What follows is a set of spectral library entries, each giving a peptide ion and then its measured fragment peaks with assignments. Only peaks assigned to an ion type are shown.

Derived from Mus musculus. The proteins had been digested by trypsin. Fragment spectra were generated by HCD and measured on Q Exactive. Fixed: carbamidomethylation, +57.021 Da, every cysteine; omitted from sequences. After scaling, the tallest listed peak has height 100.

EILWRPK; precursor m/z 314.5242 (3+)
86.0971 (int. 100.0) "imm(L/I)", 586.3465 (int. 28.4) "y4", 293.6767 (int. 17.4) "y4++", 350.2185 (int. 16.7) "y5++", 285.1638 (int. 12.8) "y4-NH3++", 400.2676 (int. 12.7) "y3", 84.0451 (int. 10.6) "imm(E-H2O)", 84.0814 (int. 10.2) "imm(K-NH3)",
129.1027 (int. 9.1) "y1-H2O", 159.0922 (int. 7.8) "imm(W)", 147.1127 (int. 7.4) "y1", 244.1649 (int. 5.8) "y2", 70.0660 (int. 5.4) "imm(P)", 130.0865 (int. 4.8) "y1-NH3", 343.1878 (int. 4.6) "int(WR)", 215.1392 (int. 4.5) "a2",
254.1610 (int. 2.9) "int(RP)", 225.1237 (int. 2.7) "b2-H2O", 226.1544 (int. 1.2) "y2-H2O", 383.2404 (int. 1.1) "y3-NH3", 569.3215 (int. 1.1) "y4-NH3", 102.0551 (int. 1.1) "a1", 456.2751 (int. 1.1) "int(LWR)"
Confidence in the match: 99%